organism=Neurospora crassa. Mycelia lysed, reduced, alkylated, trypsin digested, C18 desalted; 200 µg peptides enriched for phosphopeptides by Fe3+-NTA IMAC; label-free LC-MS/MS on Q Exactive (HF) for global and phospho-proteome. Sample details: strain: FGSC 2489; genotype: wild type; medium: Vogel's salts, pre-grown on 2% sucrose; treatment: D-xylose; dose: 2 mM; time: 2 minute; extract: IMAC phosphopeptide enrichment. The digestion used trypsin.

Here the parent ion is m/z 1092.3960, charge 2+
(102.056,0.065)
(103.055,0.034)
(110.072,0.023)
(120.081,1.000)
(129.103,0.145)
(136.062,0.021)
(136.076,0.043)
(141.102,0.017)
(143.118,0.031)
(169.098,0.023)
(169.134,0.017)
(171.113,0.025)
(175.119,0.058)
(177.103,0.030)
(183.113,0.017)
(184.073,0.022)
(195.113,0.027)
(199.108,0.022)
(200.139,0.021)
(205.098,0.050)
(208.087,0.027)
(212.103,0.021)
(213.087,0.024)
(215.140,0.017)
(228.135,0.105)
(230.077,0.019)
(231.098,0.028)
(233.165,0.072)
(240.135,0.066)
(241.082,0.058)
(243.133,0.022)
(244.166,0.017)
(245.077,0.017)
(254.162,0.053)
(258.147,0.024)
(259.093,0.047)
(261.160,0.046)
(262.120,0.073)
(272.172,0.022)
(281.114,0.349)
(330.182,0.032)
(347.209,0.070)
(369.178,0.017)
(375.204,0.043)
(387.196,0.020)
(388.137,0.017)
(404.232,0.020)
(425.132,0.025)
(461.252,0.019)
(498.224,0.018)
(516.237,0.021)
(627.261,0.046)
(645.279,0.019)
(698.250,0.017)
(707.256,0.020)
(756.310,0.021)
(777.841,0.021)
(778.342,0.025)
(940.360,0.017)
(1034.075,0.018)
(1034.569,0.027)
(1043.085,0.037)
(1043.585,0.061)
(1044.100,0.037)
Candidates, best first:
1. EEEKEES(ph)DEDDGGFGGLFD (confidence 0.90)
Mods: phosphorylation on S7 | Calculated mass: 2182.7740 Da | Mass error: +1.6 ppm | Intensity explained: 66% | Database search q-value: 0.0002 | Measured neutral mass: 2182.777 Da | Residues whose order the peaks leave open: E6-L17, F18-D19
Interpreted peaks:
(102.056,0.065) "a(1)"
(103.055,0.034) "?"
(110.072,0.023) "?"
(120.081,1.000) "imm. F"
(129.103,0.145) "?"
(136.062,0.021) "?"
(136.076,0.043) "?"
(141.102,0.017) "?"
(143.118,0.031) "int. GL-CO"
(169.098,0.023) "?"
(169.134,0.017) "?"
(171.113,0.025) "int. GL"
(175.119,0.058) "?"
(177.103,0.030) "int. GF-CO"
(183.113,0.017) "?"
(184.073,0.022) "?"
(195.113,0.027) "?"
(199.108,0.022) "?"
(200.139,0.021) "?"
(205.098,0.050) "int. GF"
(208.087,0.027) "?"
(212.103,0.021) "?"
(213.087,0.024) "?"
(215.140,0.017) "?"
(228.135,0.105) "int. GGL"
(230.077,0.019) "int. DGG"
(231.098,0.028) "a(2)"
(233.165,0.072) "int. LF-CO"
(240.135,0.066) "int. EK-H2O"
(241.082,0.058) "b(2)-H2O"
(243.133,0.022) "?"
(244.166,0.017) "?"
(245.077,0.017) "int. DE"
(254.162,0.053) "?"
(258.147,0.024) "int. EK"
(259.093,0.047) "b(2)"
(261.160,0.046) "int. LF"
(262.120,0.073) "int. GGF"
(272.172,0.022) "?"
(281.114,0.349) "y(2)"
(330.182,0.032) "?"
(347.209,0.070) "?"
(369.178,0.017) "?"
(375.204,0.043) "int. FGGL"
(387.196,0.020) "?"
(388.137,0.017) "b(3)"
(404.232,0.020) "?"
(425.132,0.025) "?"
(461.252,0.019) "?"
(498.224,0.018) "b(4)-H2O"
(516.237,0.021) "b(4)"
(627.261,0.046) "b(5)-H2O"
(645.279,0.019) "b(5)"
(698.250,0.017) "?"
(707.256,0.020) "?"
(756.310,0.021) "b(6)-H2O"
(777.841,0.021) "?"
(778.342,0.025) "?"
(940.360,0.017) "?"
(1034.075,0.018) "?"
(1034.569,0.027) "?"
(1043.085,0.037) "?"
(1043.585,0.061) "?"
(1044.100,0.037) "?"